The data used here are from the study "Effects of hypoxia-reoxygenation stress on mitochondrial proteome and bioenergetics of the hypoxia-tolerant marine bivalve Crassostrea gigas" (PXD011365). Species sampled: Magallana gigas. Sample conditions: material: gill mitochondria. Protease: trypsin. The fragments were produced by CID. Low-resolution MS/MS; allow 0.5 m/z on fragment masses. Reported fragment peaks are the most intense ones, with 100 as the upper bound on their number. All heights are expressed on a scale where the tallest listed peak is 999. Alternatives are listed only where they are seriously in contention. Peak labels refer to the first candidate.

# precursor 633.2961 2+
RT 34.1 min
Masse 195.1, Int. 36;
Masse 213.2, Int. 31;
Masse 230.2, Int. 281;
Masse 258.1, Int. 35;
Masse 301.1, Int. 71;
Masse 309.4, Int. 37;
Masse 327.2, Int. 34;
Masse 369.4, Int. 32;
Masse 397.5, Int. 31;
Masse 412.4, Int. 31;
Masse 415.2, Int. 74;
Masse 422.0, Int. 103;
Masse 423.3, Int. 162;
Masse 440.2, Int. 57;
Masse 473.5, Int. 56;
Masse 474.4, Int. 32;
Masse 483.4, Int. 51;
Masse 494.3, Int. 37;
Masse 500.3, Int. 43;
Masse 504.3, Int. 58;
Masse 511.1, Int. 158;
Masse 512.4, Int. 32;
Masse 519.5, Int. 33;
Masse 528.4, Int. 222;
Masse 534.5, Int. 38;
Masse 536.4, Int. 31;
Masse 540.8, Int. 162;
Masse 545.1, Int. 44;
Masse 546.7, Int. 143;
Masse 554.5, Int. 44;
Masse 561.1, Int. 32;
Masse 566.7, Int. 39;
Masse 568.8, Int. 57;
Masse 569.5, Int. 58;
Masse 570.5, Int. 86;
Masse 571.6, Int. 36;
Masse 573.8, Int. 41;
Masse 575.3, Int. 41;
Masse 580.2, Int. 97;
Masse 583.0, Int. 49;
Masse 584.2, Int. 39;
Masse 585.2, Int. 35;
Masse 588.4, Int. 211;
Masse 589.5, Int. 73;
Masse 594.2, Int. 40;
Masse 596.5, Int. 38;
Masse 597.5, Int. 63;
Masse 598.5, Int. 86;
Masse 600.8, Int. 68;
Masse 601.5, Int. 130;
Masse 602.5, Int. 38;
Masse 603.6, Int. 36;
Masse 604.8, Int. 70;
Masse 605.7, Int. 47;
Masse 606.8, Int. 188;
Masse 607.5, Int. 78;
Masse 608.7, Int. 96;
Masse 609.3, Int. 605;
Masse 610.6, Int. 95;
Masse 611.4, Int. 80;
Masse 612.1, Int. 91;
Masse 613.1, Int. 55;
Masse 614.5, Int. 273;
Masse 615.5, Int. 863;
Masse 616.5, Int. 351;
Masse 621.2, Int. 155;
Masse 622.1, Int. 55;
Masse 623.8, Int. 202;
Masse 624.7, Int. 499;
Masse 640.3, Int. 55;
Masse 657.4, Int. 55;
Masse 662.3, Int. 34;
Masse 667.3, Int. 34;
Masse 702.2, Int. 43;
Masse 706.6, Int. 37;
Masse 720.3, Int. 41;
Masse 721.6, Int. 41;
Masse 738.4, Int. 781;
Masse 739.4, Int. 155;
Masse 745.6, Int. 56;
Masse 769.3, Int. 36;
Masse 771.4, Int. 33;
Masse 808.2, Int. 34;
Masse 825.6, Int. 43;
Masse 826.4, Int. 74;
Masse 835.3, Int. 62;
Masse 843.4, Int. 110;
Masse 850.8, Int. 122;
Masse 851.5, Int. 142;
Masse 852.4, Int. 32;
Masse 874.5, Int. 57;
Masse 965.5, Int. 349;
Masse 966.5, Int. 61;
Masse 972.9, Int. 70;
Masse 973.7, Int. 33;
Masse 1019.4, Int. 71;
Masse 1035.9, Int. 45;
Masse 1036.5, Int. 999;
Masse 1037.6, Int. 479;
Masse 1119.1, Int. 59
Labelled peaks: y3 +M[+15.9949]EK (423.3) | y4 +W (609.3) | y5 +E (738.4) | y6 +I (851.5) | y7 +N (965.5) | y8 +A (1036.5) | b2 +TQ (230.2) | b4 +AN (415.2) | b5 +I (528.4) | b6 +E (657.4) | b7 +W (843.4) | y5-18 (720.3) | b2-17 (213.2) | b6-17 (640.3) | b7-17 (826.4) | a5 (500.3) | parent-18^2 (624.7) | y5 M+1 (739.4) | y6 M+1 (852.4) | y7 M+1 (966.5) | y8 M+1 (1037.6)
Sequence: TQANIEWM[+15.9949]EK (prob. 0.99)
Formula: C54H84N14O19S
Explained intensity: 45%
Cleavages seen: 6 of 9
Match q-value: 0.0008
Stretches of unproven order: T1-Q2, M8-K10